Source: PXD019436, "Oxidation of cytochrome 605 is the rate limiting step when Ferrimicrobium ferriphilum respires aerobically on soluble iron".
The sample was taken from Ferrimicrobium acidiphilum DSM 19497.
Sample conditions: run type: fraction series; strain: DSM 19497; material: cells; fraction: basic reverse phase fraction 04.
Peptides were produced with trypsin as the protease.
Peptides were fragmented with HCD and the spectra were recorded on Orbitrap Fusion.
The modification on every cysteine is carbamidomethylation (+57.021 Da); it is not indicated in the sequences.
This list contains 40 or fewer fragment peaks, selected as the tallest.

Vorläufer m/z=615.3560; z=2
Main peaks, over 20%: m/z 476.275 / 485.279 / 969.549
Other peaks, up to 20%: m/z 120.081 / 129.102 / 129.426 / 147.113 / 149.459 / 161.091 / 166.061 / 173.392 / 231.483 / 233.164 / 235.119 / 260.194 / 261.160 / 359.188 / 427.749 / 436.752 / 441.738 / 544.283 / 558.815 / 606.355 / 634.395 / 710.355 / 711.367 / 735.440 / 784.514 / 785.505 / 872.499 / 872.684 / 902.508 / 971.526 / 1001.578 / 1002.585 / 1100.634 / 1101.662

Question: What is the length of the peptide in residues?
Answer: It has 11 residues.

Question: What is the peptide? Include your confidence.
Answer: LFPHTFGGIIK
Conf.: 99%

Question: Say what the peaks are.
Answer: 485.279 [y9 2+], 969.549 [y9], 476.275 [y9-H2O 2+], 735.440 [y7], 436.752 [y8 2+], 233.164 [a2], 235.119 [internal-PH], 872.499 [y8], 129.102 [y1-H2O], 261.160 [b2], 558.815 [y10 2+], 147.113 [y1], 634.395 [y6], 606.355 [prec-H2O 2+], 120.081 [F immonium], 427.749 [y8-H2O 2+], 260.194 [y2]

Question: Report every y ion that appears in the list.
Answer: y1, y2, y6, y7, y8, y9 and y10.

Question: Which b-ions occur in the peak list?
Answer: b2.

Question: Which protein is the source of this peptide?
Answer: DUF1634 domain-containing protein (FEAC_19260, A0A0D8FT74), residues 72 to 82.

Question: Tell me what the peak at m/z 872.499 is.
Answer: m/z 872.499 is y8: the last 8 residues (HTFGGIIK), charge 1+.